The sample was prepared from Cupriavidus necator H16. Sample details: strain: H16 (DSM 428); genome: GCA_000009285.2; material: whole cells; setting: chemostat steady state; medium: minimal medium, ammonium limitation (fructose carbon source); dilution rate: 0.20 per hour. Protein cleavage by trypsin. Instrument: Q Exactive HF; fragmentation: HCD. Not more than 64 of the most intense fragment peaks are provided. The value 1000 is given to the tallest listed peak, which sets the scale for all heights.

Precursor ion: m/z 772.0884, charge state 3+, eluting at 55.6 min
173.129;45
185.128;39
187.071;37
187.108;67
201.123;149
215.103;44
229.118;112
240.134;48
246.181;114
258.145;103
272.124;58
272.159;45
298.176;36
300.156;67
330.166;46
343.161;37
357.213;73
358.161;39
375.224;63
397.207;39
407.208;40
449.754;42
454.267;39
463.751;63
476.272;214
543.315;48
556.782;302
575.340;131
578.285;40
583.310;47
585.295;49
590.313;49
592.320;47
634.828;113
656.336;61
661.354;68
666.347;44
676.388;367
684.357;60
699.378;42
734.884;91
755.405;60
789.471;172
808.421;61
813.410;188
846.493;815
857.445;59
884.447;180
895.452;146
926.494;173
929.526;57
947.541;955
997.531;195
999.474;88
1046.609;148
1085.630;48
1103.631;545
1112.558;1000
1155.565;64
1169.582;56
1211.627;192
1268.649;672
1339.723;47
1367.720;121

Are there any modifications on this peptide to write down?
None.

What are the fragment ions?
y2 +VK: 246.181
y3 +E: 375.224
y4 +T: 476.272
y5 +V: 575.340
y6 +T: 676.388
y7 +L: 789.471
y8 +G: 846.493
y9 +T: 947.541
y10 +V: 1046.609
y11 +G: 1103.631
y18^2+: 929.526
b2 +LD: 229.118
b3 +E: 358.161
b7: 813.410
b7^2+: 407.208
b8 +L: 926.494
b8^2+: 463.751
b9 +A: 997.531
b10 +D: 1112.558
b10^2+: 556.782
b11 +V: 1211.627
b12 +G: 1268.649
b12^2+: 634.828
b13 +V: 1367.720
b13^2+: 684.357
b14^2+ +T: 734.884
y3-18: 357.213
y11-18: 1085.630
y11-18^2+: 543.315
a2: 201.123
a3: 330.166
a13: 1339.723
AL internal: 185.128
AD internal: 187.071
DV-28 internal: 187.108
DV internal: 215.103
GVT-18 internal: 240.134
GVT internal: 258.145
DVG internal: 272.124
TGL internal: 272.159
LAD internal: 300.156
ADVG internal: 343.161

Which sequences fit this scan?
LDEVREALADVGVTGLTVTEVK
Chance of being right: 99%
Close rivals: none in contention

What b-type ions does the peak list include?
b2, b3, b7, b8, b9, b10, b11, b12, b13 and b14.

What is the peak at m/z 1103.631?
The ion at m/z 1103.631 is y11, corresponding to the last 11 residues (GVTGLTVTEVK), charge 1+.

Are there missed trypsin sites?
The chain stayed uncut after R5, which makes 1.